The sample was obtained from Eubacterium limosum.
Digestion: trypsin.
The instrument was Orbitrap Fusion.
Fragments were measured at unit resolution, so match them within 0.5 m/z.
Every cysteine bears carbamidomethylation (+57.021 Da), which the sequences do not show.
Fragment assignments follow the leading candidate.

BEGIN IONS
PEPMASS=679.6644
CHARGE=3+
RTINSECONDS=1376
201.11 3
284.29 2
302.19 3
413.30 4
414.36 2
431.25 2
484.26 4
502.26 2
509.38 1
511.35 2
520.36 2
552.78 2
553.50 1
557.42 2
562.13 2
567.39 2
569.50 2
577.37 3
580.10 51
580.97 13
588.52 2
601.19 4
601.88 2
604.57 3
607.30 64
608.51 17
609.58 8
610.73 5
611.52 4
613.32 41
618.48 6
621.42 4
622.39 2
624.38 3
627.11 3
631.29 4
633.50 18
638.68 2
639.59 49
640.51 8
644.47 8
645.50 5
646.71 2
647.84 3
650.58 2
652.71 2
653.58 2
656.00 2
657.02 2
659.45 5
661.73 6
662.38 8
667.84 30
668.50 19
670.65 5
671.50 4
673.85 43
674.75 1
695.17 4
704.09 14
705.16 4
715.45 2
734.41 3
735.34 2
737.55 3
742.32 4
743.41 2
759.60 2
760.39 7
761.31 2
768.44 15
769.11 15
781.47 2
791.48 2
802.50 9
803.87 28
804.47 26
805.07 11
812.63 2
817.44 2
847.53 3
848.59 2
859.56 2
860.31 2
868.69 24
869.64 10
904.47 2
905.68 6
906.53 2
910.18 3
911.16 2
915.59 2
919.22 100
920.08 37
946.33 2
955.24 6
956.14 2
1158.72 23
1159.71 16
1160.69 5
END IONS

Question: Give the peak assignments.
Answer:
  644.47 y6
  715.45 y7 +A
  802.50 y8 +S
  639.59 y13 2+
  704.09 y14 2+ +E
  768.44 y15 2+ +E
  803.87 y16 2+ +A
  868.69 y17 2+ +E
  919.22 y18 2+ +T
  201.11 b2 +AE
  302.19 b3 +T
  431.25 b4 +E
  502.26 b5 +A
  631.29 b6 +E
  760.39 b7 +E
  817.44 b8 +G
  618.48 b12 2+
  484.26 b5-H2O
  742.32 b7-H2O
  613.32 y18 3+ or b6-H2O
  673.85 precursor-H2O 3+
  743.41 b7-H2O 13C
  761.31 b7 13C

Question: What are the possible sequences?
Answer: AETEAEEGPHAISASPLAEK, probability 0.99

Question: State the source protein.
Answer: Dihydrolipoamide acetyltransferase component of pyruvate dehydrogenase complex (B2M23_13210, A0AAC9W3U6), residues 265 to 284 (other genes whose proteins hold it: 1).